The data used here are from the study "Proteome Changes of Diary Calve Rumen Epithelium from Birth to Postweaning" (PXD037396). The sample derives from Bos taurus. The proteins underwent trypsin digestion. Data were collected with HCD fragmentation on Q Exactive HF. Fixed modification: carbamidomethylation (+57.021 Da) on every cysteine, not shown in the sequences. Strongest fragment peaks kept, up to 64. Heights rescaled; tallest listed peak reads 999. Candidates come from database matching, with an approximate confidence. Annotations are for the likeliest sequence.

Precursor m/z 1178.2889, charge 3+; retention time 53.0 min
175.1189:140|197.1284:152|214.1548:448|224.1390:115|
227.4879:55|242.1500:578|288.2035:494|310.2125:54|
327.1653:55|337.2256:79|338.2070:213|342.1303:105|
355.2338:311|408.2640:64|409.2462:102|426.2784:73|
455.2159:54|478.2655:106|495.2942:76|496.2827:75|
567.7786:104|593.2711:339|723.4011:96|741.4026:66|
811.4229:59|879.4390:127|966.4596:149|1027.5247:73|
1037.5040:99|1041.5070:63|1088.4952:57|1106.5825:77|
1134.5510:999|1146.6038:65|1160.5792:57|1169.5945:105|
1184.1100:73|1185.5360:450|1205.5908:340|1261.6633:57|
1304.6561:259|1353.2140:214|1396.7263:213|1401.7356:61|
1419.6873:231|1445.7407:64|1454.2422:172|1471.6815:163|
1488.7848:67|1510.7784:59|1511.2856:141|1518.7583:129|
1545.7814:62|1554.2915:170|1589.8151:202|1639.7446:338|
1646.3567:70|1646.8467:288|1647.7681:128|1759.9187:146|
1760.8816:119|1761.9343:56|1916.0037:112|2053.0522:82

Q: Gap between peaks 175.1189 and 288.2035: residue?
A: Here the gap is 113.0846, a match for leucine or isoleucine (L/I) with its residue mass of 113.0841.

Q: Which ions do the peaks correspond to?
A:
| m/z | ion |
|---|---|
| 1134.5510 | y12 |
| 242.1500 | b2 |
| 288.2035 | y2 |
| 214.1548 | a2 |
| 1205.5908 | y13 |
| 355.2338 | b3 |
| 1304.6561 | y14 |
| 1419.6873 | y15 |
| 1353.2140 | y27^2 |
| 1396.7263 | y28^2 |
| 338.2070 | b3-NH3 |
| 1589.8151 | y32^2 |
| 1454.2422 | y29^2 |
| 1554.2915 | y31^2 |
| 966.4596 | y10 |
| 1759.9187 | y18 |
| 1511.2856 | y30^2 13C |
| 175.1189 | y1 |
| 1518.7583 | y16 |
| 879.4390 | y9 |
| 224.1390 | b2-H2O |
| 1916.0037 | y20 |
| 567.7786 | y12^2 |
| 409.2462 | b4-NH3 |
| 1037.5040 | y11 |
| 723.4011 | b7-H2O |
| 2053.0522 | y21 |
| 337.2256 | b3-H2O |
| 1106.5825 | b21-NH3^2 |
| 495.2942 | b5-H2O |
| 496.2827 | b5-NH3 |
| 426.2784 | b4 |
| 1184.1100 | y24^2 |
| 1646.3567 | y33^2 |
| 408.2640 | b4-H2O |
| 1445.7407 | y29-NH3^2 |
| 1545.7814 | y31-NH3^2 |
| 811.4229 | b8-NH3 |
| 1510.7784 | y30^2 |
| 327.1653 | int. APAS |

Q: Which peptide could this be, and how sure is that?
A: QLIASLDSPQLSQVHGVIQVDVAPASGGGAFSDIR
Confidence: 99%
Looks chimeric with: LGLGIDEDEVTAEEPSAAVPDEIPPLEGDEDASR/3 at m/z 1179.23, with b10 1041.5070, y10 1088.4952, y11 1185.5360, b14 1471.6815, y15 1639.7446